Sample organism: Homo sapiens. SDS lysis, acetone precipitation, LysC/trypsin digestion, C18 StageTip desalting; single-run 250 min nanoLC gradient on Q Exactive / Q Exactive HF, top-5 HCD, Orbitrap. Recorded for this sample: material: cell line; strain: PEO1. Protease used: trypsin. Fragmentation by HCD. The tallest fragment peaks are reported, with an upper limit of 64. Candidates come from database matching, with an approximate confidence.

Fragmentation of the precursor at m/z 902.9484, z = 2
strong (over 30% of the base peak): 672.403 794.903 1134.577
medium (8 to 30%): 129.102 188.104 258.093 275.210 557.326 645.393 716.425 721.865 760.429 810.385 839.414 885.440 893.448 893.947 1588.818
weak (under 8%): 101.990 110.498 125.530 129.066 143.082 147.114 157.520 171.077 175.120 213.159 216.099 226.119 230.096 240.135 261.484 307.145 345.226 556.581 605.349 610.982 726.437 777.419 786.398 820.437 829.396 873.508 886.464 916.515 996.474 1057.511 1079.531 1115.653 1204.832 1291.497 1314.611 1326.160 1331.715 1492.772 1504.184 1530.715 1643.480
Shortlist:
* NTPC[+57.0215]SENKLDIQEKK picked at isotope +1	high
Monoisotopic mass: 1802.8833 Da
Explained intensity: 38%
Cleavages seen: 8 of 14
Protein match: ATP-dependent DNA/RNA helicase DHX36 (DHX36, Q9H2U1)
Observed mass: 1803.882 Da (M+1 peak)
Residues whose order the peaks leave open: N1-T2, P3-C4, S5-E6, N7-K8, I11-E13
Ions assigned:
ion	m/z
y1-H2O	129.102
y1	147.114
a2	188.104
b2	216.099
y2	275.210
y5	645.393
y6	760.429
y13-NH3²⁺	786.398
y13²⁺	794.903
b14²⁺	829.396
y7	873.508
p-H2O²⁺	893.448
p-NH3²⁺	893.947
y9	1115.653
y11	1331.715
y13	1588.818